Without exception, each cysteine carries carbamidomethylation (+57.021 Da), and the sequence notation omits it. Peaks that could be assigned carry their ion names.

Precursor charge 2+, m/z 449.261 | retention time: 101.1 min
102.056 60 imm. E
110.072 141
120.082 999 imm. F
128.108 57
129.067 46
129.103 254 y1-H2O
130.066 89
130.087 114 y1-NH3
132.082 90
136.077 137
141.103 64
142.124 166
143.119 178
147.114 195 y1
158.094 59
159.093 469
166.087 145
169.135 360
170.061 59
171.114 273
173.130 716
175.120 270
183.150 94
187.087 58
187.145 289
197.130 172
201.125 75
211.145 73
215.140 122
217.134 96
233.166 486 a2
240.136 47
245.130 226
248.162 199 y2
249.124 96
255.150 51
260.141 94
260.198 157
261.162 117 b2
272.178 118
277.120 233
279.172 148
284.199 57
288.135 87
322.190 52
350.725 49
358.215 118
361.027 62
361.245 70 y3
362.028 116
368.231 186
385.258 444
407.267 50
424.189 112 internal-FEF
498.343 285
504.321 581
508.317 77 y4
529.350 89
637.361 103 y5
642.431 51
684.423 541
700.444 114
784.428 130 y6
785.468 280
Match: IFEFLTK (confidence 99%)
PTMs: none
Backbone bonds with an ion: 6 of 6
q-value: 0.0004
Protein match: Uncharacterized protein (CAALFM_C701700WA, Q5AGY4)
Species: Candida albicans
Precursor neutral mass: 896.507 Da
Likely co-fragmented peptide: ITWLPIR (2+), giving y1 175.12, b2 215.14, y3 385.26, y4 498.34, y5 684.42, y6 785.47

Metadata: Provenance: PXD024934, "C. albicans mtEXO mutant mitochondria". The sample comes from Candida albicans. Sample conditions: material: isolated mitochondria; extract: FASP trypsin digest. The protein sample was treated with trypsin for digestion. Tandem mass spectra were obtained on LTQ Orbitrap Elite by means of HCD fragmentation.